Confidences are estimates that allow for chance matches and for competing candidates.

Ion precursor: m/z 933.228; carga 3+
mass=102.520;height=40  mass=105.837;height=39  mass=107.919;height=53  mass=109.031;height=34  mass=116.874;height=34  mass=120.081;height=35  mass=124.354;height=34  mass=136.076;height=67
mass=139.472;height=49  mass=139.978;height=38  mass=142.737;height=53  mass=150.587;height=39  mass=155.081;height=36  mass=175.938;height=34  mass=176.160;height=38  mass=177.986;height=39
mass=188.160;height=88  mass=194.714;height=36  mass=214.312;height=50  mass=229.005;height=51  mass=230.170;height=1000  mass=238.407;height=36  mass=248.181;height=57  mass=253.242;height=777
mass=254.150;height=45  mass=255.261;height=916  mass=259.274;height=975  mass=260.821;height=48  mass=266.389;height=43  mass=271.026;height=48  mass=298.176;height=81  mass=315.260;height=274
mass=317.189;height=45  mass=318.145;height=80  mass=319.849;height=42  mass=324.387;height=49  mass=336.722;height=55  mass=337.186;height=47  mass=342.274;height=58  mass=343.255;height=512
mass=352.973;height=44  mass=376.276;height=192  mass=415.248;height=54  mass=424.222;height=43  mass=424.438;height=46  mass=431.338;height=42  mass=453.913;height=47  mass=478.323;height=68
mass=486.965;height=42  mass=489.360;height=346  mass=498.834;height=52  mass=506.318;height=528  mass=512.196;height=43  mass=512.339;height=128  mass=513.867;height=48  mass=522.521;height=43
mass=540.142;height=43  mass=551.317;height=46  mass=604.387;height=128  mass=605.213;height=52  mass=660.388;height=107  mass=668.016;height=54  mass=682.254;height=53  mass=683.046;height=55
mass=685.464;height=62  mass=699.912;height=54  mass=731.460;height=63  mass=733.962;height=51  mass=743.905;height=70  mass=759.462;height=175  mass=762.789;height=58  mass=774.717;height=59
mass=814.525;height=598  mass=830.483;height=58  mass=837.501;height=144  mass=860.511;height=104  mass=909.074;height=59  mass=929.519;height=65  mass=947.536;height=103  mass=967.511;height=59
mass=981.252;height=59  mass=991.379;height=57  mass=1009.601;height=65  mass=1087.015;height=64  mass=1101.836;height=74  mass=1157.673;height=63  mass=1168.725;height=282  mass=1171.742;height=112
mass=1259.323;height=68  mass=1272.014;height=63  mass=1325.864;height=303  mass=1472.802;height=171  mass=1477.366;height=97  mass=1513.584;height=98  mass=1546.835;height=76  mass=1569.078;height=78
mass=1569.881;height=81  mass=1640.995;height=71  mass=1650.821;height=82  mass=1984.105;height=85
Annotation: 136.076: immonium Y | 230.170: cleaved tag | 254.150: PGV internal | 298.176: SPI internal | 315.260: a1 | 318.145: YPG internal | 343.255: b1 | 376.276: y1 | 478.323: a2 | 489.360: y2 | 506.318: b2 | 512.339: GPK(tmt) internal | 604.387: y3 | 660.388: b4 | 731.460: a5 | 759.462: b5 | 814.525: y5 | 860.511: b6 | 929.519: b7-18 | 947.536: b7 | 1157.673: b9 | 1325.864: y8 | 1472.802: b12 | 1640.995: y11
Match: (tmt)-IYPGVTSPISLDGPK(tmt)PLDIK(tmt)
ID confidence: 99%
Not ruled out: n/a
Modified residues: a TMT 6/10/11-plex tag on the N-terminus, a TMT 6/10/11-plex tag on K15 and a TMT 6/10/11-plex tag on K20; Molecular formula: C122[13C]12H220N25[15N]3O35; Calculated monoisotopic mass: 2796.6610 Da; Matched intensity: 43%; Backbone bonds with an ion: 12 of 19; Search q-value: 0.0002; Protein match: polynucleotide adenylyltransferase (MGAL_10B036428, A0A8B6CMI5); Location: 29-48; Order taken from the database: P3-G4, P8-I9, S10-D12, G13-K15, P16-L17

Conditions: The sample analysed here came from Mytilus galloprovincialis. Digestion: trypsin. Data acquired on LTQ Orbitrap Elite.